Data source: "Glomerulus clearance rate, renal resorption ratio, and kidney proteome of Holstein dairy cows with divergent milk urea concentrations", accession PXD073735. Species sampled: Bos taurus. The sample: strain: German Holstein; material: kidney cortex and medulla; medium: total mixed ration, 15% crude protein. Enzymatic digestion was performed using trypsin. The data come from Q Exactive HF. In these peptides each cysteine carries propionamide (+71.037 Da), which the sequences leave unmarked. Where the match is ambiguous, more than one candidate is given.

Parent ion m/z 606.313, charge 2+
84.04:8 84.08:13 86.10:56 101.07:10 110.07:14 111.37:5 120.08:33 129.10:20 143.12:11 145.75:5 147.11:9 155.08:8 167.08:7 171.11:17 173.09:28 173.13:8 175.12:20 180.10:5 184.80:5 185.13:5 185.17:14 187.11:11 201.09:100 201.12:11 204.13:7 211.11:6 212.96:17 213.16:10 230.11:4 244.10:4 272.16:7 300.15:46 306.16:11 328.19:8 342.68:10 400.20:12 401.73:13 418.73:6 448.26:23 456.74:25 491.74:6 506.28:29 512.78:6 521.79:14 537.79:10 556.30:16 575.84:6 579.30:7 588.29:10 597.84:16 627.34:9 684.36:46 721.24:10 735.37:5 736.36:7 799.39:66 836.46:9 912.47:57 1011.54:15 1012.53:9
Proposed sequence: AEVLDGAHLMR
Match probability: 0.99
Lower-ranked matches: none found
Molecular formula: C51H86N16O16S; Share of listed intensity explained: 62%; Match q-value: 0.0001; Taxon: Bos taurus
Annotated peaks:
84.04 8 imm. E-H2O
84.08 13 ?
86.10 56 imm. L/I
101.07 10 ?
110.07 14 imm. H
111.37 5 ?
120.08 33 ?
129.10 20 ?
143.12 11 ?
145.75 5 ?
147.11 9 ?
155.08 8 ?
167.08 7 ?
171.11 17 ?
173.09 28 a2
173.13 8 ?
175.12 20 y1
180.10 5 ?
184.80 5 ?
185.13 5 ?
185.17 14 internal VL-CO
187.11 11 ?
201.09 100 b2
201.12 11 ?
204.13 7 ?
211.11 6 ?
212.96 17 ?
213.16 10 internal VL
230.11 4 ?
244.10 4 ?
272.16 7 a3
300.15 46 b3
306.16 11 y2
328.19 8 internal VLD
342.68 10 y6(2+)
400.20 12 y7(2+)
401.73 13 ?
418.73 6 ?
448.26 23 ?
456.74 25 y8(2+)
491.74 6 ?
506.28 29 y9(2+)
512.78 6 ?
521.79 14 ?
537.79 10 ?
556.30 16 y4
575.84 6 ?
579.30 7 ?
588.29 10 ?
597.84 16 ?
627.34 9 y5
684.36 46 y6
721.24 10 ?
735.37 5 ?
736.36 7 ?
799.39 66 y7
836.46 9 ?
912.47 57 y8
1011.54 15 y9
1012.53 9 ?